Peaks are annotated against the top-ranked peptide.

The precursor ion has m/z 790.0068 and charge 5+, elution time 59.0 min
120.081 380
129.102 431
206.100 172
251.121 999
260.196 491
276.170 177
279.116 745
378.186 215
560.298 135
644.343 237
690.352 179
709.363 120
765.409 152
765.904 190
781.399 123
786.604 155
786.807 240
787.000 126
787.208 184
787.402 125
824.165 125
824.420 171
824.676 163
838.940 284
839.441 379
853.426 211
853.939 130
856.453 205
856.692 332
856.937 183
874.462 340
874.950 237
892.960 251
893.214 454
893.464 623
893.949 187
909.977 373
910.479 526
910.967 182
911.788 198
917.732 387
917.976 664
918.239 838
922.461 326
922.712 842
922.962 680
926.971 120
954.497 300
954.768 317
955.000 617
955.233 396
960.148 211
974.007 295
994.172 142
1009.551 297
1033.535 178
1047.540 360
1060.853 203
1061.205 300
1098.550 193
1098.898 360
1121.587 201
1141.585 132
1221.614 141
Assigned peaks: {"260.196": "y2", "644.343": "y10^2", "765.409": "y12^2", "838.940": "y13^2", "874.462": "y14^2", "909.977": "y15^2", "974.007": "y16^2", "1047.540": "y17^2", "1098.550": "y27^3", "279.116": "b2", "378.186": "b3", "926.971": "b15^2", "129.102": "y1-18", "917.976": "b15-18^2", "251.121": "a2", "786.604": "parent-17^5", "120.081": "Imm-F", "765.904": "y12^2 13C", "786.807": "parent-17^5 13C", "839.441": "y13^2 13C", "910.479": "y15^2 13C"}
Possible identities:
1) MFVFKITTTKQQDHFFQAAFLEERDAWVRDIK: 90%
Formula: C183H273N47O49S | Protein match: Pleckstrin (PLEK, P08567) | Protein positions: 66-97 | Observed mass: 3944.998 Da | Order not fixed by the main ion series: M1-F2, F4-K5, I6-F15, L21-E22, E23-D30, I31-K32

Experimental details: Sample source (organism): Homo sapiens. The digestion used trypsin. MS/MS fragmentation: HCD.